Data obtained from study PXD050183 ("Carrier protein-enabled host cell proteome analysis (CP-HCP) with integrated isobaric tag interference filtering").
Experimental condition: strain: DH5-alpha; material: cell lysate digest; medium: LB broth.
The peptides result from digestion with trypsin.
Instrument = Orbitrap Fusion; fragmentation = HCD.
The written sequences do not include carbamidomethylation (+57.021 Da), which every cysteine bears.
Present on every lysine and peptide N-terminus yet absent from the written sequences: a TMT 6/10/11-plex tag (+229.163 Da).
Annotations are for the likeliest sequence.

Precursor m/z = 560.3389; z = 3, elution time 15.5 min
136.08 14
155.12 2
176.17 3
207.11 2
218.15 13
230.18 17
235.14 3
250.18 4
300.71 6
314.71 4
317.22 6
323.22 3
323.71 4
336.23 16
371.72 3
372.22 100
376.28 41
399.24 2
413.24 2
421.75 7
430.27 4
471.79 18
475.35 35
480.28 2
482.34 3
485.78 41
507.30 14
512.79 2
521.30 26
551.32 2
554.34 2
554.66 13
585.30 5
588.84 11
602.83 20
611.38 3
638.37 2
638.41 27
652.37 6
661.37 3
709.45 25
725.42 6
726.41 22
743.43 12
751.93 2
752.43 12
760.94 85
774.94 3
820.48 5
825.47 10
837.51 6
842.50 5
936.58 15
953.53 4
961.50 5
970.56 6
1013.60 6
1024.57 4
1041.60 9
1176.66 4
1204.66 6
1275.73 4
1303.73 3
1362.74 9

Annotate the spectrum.
376.28  y1 +K
475.35  y2 +V
638.41  y3 +Y
709.45  y4 +A
837.51  y5 +Q
936.58  y6 +V
250.18  b2^2+ +LR
314.71  b3^2+ +E
743.43  b4 +D
372.22  b4^2+
842.50  b5 +V
421.75  b5^2+
970.56  b6 +Q
485.78  b6^2+
1041.60  b7 +A
521.30  b7^2+
1204.66  b8 +Y
602.83  b8^2+
1303.73  b9 +V
652.37  b9^2+
820.48  y5-17
482.34  b2-17
611.38  b3-17
725.42  b4-18
726.41  b4-17
825.47  b5-17
413.24  b5-17^2+
953.53  b6-17
1024.57  b7-17
512.79  b7-17^2+
1013.60  a7
1176.66  a8
1275.73  a9
554.34  p-18^3+
554.66  p-17^3+
136.08  Imm-Y

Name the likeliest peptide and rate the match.
LREDVQAYVK
Probability correct: 0.99
Runners-up: none